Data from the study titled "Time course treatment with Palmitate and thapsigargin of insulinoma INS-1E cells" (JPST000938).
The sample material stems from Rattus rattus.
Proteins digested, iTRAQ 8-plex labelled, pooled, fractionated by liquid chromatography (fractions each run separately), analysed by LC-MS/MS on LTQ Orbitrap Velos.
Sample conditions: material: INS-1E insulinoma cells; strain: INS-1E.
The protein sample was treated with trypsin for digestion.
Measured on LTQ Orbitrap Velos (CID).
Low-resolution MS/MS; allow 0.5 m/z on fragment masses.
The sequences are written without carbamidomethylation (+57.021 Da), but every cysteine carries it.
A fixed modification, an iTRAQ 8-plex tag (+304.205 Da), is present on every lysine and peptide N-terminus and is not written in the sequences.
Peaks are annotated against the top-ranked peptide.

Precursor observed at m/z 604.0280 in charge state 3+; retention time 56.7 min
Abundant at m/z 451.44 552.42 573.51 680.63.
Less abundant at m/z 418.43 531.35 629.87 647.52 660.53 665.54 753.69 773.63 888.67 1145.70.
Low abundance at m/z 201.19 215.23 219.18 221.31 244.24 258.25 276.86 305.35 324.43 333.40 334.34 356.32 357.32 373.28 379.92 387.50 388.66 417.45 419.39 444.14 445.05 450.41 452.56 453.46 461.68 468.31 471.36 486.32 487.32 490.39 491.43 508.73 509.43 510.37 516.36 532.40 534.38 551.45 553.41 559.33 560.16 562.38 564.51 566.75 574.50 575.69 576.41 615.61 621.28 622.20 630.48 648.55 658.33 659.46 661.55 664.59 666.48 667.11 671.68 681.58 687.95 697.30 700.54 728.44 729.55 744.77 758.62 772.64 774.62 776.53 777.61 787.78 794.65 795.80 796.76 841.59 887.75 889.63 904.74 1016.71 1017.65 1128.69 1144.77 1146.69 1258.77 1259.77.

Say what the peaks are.
451.44 -> y1 +K; 552.42 -> y2 +T; 665.54 -> y3 +L; 794.65 -> y4 +E; 418.43 -> b1 +I; 531.35 -> b2 +L; 660.53 -> b3 +E; 773.63 -> b4 +L; 888.67 -> b5 +D; 1016.71 -> b6 +Q; 1145.70 -> b7 +E; 573.51 -> b7²⁺; 1258.77 -> b8 +L; 629.87 -> b8²⁺; 680.63 -> b9²⁺ +T; 647.52 -> y3-H2O; 776.53 -> y4-H2O; 671.68 -> b9-H2O²⁺; 419.39 -> b1 13C; 452.56 -> y1 13C; 532.40 -> b2 13C; 553.41 -> y2 13C; 661.55 -> b3 13C; 666.48 -> y3 13C; 774.62 -> b4 13C; 795.80 -> y4 13C; 889.63 -> b5 13C; 1017.65 -> b6 13C; 1146.69 -> b7 13C; 1259.77 -> b8 13C

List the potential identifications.
ILELDQELTK (confidence 0.99)